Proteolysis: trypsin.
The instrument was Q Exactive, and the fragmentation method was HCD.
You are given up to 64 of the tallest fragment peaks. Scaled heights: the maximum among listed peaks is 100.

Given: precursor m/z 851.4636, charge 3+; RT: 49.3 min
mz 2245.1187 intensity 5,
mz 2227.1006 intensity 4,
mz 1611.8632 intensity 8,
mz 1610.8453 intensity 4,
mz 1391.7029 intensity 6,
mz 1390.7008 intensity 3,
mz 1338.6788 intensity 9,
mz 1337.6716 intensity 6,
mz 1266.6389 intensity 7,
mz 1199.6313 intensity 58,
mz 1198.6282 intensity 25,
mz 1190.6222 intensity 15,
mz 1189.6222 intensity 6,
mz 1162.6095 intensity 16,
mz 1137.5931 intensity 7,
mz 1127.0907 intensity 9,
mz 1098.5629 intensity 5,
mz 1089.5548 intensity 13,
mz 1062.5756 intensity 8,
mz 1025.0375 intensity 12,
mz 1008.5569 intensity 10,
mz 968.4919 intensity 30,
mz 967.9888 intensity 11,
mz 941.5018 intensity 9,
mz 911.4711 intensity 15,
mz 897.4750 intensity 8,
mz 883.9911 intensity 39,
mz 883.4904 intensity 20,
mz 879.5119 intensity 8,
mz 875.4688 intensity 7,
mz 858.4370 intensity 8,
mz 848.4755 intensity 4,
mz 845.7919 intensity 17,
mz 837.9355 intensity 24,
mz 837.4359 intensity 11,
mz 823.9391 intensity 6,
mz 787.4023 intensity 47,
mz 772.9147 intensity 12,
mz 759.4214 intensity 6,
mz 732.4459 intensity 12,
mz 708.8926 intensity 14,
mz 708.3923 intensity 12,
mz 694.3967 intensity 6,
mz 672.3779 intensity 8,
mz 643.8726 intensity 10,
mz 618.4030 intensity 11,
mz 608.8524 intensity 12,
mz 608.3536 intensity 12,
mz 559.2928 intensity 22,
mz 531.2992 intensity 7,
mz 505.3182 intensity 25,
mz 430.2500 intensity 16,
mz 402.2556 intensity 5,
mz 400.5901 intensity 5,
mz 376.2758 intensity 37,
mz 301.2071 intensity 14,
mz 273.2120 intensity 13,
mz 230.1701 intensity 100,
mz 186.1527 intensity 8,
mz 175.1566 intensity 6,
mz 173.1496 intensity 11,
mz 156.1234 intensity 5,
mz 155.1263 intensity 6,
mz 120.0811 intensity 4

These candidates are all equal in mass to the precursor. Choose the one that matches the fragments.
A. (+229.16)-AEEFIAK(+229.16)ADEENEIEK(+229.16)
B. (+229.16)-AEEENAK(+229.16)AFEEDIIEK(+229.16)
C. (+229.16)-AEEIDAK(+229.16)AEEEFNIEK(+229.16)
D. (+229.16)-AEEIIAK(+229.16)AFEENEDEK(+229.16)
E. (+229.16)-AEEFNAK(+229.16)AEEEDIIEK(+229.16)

Candidate C, (+229.16)-AEEIDAK(+229.16)AEEEFNIEK(+229.16).

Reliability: 99%
Peak assignments: 120.0811 imm(F), 230.1701 cleaved tag, 273.2120 a1+, 301.2071 b1+, 376.2758 y1+, 402.2556 a2+, 430.2500 b2+, 505.3182 y2+, 531.2992 a3+, 559.2928 b3+, 608.3536 b7++, 608.8524 b7++ isotope, 618.4030 y3+, 643.8726 b8++, 672.3779 b4+, 708.3923 b9++, 708.8926 b9++ isotope, 732.4459 y4+, 772.9147 b10++, 787.4023 b5+, 837.4359 b11++, 845.7919 parent-NH3+++, 858.4370 b6+, 879.5119 y5+, 883.4904 y11++, 883.9911 y11++ isotope, 967.9888 b13++, 1008.5569 y6+, 1137.5931 y7+, 1266.6389 y8+, 1337.6716 y9+, 1338.6788 y9+ isotope